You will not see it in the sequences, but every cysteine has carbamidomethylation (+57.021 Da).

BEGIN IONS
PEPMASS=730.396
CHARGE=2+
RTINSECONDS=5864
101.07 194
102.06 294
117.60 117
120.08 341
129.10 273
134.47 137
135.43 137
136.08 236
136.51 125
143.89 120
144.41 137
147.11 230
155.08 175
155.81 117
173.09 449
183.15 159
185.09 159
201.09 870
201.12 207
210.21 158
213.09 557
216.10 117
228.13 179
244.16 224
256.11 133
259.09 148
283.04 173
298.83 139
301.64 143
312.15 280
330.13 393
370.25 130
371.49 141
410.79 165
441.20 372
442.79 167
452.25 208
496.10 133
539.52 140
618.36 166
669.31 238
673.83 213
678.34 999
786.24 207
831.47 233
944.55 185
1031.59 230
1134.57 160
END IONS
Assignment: AEEVSLNVFVQPK, 0.99
Modified residues: none | Formula: C66H106N16O21 | Bonds covered: 8 of 12 | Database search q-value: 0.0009 | Protein match: Neural cell adhesion molecule 1a (NCAM1, A0A671VUH6) | Protein positions: 315-327 | Taxon: Sparus aurata
Explained peaks: 101.07 is immonium Q, 102.06 is immonium E, 120.08 is immonium F, 129.10 is y1-H2O, 147.11 is y1, 173.09 is a2, 201.09 is b2, 244.16 is y2, 330.13 is b3, 618.36 is y5, 831.47 is y7, 944.55 is y8, 1031.59 is y9

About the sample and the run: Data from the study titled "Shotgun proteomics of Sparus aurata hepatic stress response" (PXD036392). This one is from Sparus aurata. Enzyme: trypsin. Data were collected on Q Exactive.